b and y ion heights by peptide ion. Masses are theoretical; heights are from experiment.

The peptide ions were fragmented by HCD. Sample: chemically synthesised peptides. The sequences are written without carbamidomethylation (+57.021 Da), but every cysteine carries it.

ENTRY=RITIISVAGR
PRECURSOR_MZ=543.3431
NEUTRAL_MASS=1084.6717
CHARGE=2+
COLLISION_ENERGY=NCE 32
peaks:
- (175.12,0.990) <y1>
- (232.14,0.070) <y2>
- (270.19,0.060) <b2>
- (303.18,0.070) <y3>
- (371.24,0.090) <b3>
- (402.25,0.060) <y4>
- (484.32,0.130) <b4>
- (489.28,0.260) <y5>
- (597.41,0.220) <b5>
- (602.36,0.390) <y6>
- (684.44,0.370) <b6>
- (715.45,0.350) <y7>
- (783.51,0.340) <b7>
- (816.49,0.630) <y8>
- (854.55,0.350) <b8>
- (911.57,0.330) <b9>
- (929.58,1.000) <y9>

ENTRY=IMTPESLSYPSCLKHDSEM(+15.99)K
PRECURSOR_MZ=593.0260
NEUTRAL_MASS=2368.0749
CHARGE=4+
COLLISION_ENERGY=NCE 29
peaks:
- (147.11,0.080) <y1>
- (245.13,0.150) <b2>
- (294.15,0.060) <y2>
- (346.18,0.050) <b3>
- (381.66,0.030) <y6++>
- (449.87,0.200) <y11+++>
- (502.25,0.010) <y8++>
- (504.23,0.050) <y12+++>
- (510.22,0.060) <y4>
- (572.27,0.040) <b5>
- (582.26,0.050) <y9++>
- (625.25,0.030) <y5>
- (625.78,0.090) <y10++>
- (659.31,0.130) <b6>
- (674.31,1.000) <y11++>
- (675.31,0.520) <y17+++>
- (692.65,0.100) <b18+++>
- (708.99,0.140) <y18+++>
- (755.84,0.140) <y12++>
- (762.31,0.070) <y6>
- (772.39,0.050) <b7>
- (799.35,0.280) <y13++>
- (855.89,0.050) <y14++>
- (859.42,0.030) <b8>
- (890.40,0.050) <y7>
- (899.41,0.100) <y15++>
- (963.93,0.040) <y16++>
- (1003.49,0.030) <y8>
- (1012.46,0.040) <y17++>
- (1022.49,0.010) <b9>
- (1038.47,0.020) <b18++>
- (1347.60,0.020) <y11>

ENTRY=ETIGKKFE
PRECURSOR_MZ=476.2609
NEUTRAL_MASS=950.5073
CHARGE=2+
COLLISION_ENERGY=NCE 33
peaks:
- (148.06,0.270) <y1>
- (231.10,0.220) <b2>
- (295.13,0.180) <y2>
- (304.67,0.140) <y5++>
- (361.22,0.270) <y6++>
- (402.73,0.130) <b7++>
- (411.74,0.200) <y7++>
- (423.22,0.500) <y3>
- (529.30,0.060) <b5>
- (551.32,0.160) <y4>
- (608.34,1.000) <y5>
- (657.39,0.180) <b6>
- (721.42,0.300) <y6>
- (804.46,0.070) <b7>

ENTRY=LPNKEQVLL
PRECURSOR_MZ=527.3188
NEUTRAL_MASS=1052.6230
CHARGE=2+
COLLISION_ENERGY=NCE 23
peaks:
- (132.10,0.090) <y1>
- (211.14,0.060) <b2>
- (245.19,0.330) <y2>
- (325.19,0.010) <b3>
- (344.25,0.020) <y3>
- (355.70,0.020) <b6++>
- (405.23,0.400) <b7++>
- (461.77,0.950) <b8++>
- (470.78,1.000) <y8++>
- (472.31,0.010) <y4>
- (582.32,0.020) <b5>
- (710.38,0.080) <b6>
- (729.45,0.020) <y6>
- (809.45,0.490) <b7>
- (843.49,0.120) <y7>
- (922.54,0.130) <b8>
- (940.55,0.100) <y8>

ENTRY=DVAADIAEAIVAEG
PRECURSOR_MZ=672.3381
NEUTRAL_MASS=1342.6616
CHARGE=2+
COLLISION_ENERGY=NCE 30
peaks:
- (205.08,0.474) <y2>
- (276.12,0.491) <y3>
- (286.14,0.649) <b3>
- (357.18,0.228) <b4>
- (375.19,0.211) <y4>
- (472.20,0.456) <b5>
- (488.27,0.070) <y5>
- (585.29,0.509) <b6>
- (656.33,0.246) <b7>
- (785.37,0.386) <b8>
- (856.40,1.000) <b9>
- (969.49,0.456) <b10>
- (1068.56,0.088) <b11>

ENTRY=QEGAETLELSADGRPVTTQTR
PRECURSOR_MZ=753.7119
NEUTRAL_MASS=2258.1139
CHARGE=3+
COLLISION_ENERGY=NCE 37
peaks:
- (175.12,0.190) <y1>
- (258.11,0.180) <b2>
- (276.17,0.020) <y2>
- (315.13,0.040) <b3>
- (401.72,0.020) <y7++>
- (404.23,0.020) <y3>
- (479.78,0.020) <y8++>
- (508.29,1.000) <y9++>
- (565.80,0.040) <y10++>
- (601.32,0.060) <y11++>
- (606.32,0.060) <y5>
- (644.83,0.180) <y12++>
- (701.38,0.370) <y13++>
- (729.34,0.020) <b7>
- (765.90,0.350) <y14++>
- (802.44,0.370) <y7>
- (822.44,0.310) <y15++>
- (872.96,0.390) <y16++>
- (937.48,0.230) <y17++>
- (973.00,0.050) <y18++>
- (992.48,0.030) <b19++>
- (1001.51,0.330) <y19++>
- (1015.56,0.040) <y9>
- (1066.03,0.050) <y20++>

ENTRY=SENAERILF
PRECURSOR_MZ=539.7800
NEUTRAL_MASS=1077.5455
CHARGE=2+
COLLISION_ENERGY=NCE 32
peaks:
- (166.09,0.330) <y1>
- (217.08,0.400) <b2>
- (279.17,0.110) <y2>
- (331.12,0.090) <b3>
- (344.16,0.100) <b6++>
- (400.70,0.020) <b7++>
- (402.16,0.030) <b4>
- (548.36,0.110) <y4>
- (677.40,0.270) <y5>
- (687.31,0.280) <b6>
- (748.44,0.330) <y6>
- (800.39,0.330) <b7>
- (862.48,1.000) <y7>
- (913.47,0.210) <b8>
- (991.52,0.010) <y8>